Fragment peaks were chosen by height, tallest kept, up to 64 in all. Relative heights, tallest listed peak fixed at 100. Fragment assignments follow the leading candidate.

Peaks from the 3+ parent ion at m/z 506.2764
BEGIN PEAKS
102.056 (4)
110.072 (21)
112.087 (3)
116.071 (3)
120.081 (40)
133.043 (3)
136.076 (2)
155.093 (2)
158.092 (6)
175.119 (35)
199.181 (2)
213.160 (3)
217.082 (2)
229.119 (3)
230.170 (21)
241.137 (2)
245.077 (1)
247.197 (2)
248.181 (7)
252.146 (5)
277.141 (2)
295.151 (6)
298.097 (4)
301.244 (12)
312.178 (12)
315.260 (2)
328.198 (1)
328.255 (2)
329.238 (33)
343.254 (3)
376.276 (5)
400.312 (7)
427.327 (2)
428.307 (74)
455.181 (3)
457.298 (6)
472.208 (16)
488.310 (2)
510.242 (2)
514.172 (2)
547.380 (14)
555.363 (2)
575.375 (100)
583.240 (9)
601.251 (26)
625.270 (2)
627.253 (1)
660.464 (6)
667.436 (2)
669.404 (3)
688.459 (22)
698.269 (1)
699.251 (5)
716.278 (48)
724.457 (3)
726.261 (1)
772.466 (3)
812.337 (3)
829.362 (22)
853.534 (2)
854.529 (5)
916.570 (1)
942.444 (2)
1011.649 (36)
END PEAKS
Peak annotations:
| m/z | ion |
|---|---|
| 175.119 | y1 +R |
| 312.178 | y2 +H |
| 472.208 | y3 +C[Carbamidomethyl] |
| 601.251 | y4 +E |
| 716.278 | y5 +D |
| 829.362 | y6 +I |
| 942.444 | y7 +I |
| 329.238 | b1 +[TMT6plex]-V |
| 428.307 | b2 +V |
| 575.375 | b3 +F |
| 688.459 | b4 +I |
| 916.570 | b6 +ID |
| 158.092 | y1-NH3 |
| 295.151 | y2-NH3 |
| 455.181 | y3-NH3 |
| 583.240 | y4-H2O |
| 698.269 | y5-H2O |
| 699.251 | y5-NH3 |
| 812.337 | y6-NH3 |
| 301.244 | a1 |
| 400.312 | a2 |
| 547.380 | a3 |
| 660.464 | a4 |
| 217.082 | internal DE-CO |
| 229.119 | internal ID |
| 245.077 | internal DE |
| 298.097 | internal C[Carbamidomethyl]H |
| 102.056 | immonium E |
| 110.072 | immonium H |
| 112.087 | immonium R-NH3 |
| 120.081 | immonium F |
| 133.043 | immonium C(cam) |
| 230.170 | cleaved tag |
Call: [TMT6plex]-VVFIIDEC[Carbamidomethyl]HR
How sure: 99%
PTMs: a TMT 6/10/11-plex tag on the N-terminus and carbamidomethylation on C8
Theoretical neutral mass: 1515.8071 Da
Precursor mass error: +0.2 ppm
Intensity explained: 83%
Protein match: Type I restriction enzyme SauMu50ORF195P endonuclease subunit (hsdR, Q99X26)

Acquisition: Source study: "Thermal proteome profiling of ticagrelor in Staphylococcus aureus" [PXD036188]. The biological material was derived from Staphylococcus aureus. Sample details: tmt mix: ticagrelor doses and temperatures (2D thermal proteome profiling). The protein sample was treated with trypsin for digestion. Source instrument: Q Exactive.